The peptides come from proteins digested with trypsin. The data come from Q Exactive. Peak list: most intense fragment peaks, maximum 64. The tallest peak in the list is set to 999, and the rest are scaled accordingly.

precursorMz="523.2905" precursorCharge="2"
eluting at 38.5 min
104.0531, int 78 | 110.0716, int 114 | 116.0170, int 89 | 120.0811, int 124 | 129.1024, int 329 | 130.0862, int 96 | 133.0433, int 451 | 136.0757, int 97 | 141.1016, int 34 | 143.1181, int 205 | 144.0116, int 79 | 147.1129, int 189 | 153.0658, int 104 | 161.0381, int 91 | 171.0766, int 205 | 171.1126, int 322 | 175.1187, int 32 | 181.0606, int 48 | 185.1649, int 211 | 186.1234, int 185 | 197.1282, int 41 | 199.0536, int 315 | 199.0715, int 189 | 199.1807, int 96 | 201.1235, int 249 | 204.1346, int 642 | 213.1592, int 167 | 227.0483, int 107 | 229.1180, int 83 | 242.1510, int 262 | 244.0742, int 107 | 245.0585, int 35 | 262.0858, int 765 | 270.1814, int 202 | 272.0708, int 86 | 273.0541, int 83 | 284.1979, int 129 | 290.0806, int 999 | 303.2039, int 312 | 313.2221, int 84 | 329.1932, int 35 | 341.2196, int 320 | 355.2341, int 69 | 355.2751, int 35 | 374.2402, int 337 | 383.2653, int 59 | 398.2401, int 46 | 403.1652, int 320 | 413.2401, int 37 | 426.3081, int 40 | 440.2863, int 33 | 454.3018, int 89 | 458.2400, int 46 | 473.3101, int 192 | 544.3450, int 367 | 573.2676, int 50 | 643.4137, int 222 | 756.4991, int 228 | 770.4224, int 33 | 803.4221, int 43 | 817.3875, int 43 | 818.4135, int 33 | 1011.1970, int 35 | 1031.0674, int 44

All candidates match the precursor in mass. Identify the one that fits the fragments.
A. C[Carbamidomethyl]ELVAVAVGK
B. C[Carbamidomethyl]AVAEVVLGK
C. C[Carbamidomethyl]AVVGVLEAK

A

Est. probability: 0.99
Explained peaks: 129.10 [y1-H2O+]; 130.09 [y1-NH3+]; 133.04 [a1+]; 143.12 [int. VA-CO]; 147.11 [y1+]; 171.11 [int. VA]; 185.16 [int. LV-CO]; 186.12 [y2-H2O+]; 204.13 [y2+]; 213.16 [int. LV]; 242.15 [int. AVA]; 262.09 [a2+]; 270.18 [int. VAV]; 272.07 [b2-H2O+]; 284.20 [int. LVA]; 290.08 [b2+]; 303.20 [y3+]; 341.22 [int. VAVA]; 374.24 [y4+]; 383.27 [int. LVAV]; 403.17 [b3+]; 413.24 [int. ELVA]; 473.31 [y5+]; 544.35 [y6+]; 573.27 [b5+]; 643.41 [y7+]; 756.50 [y8+]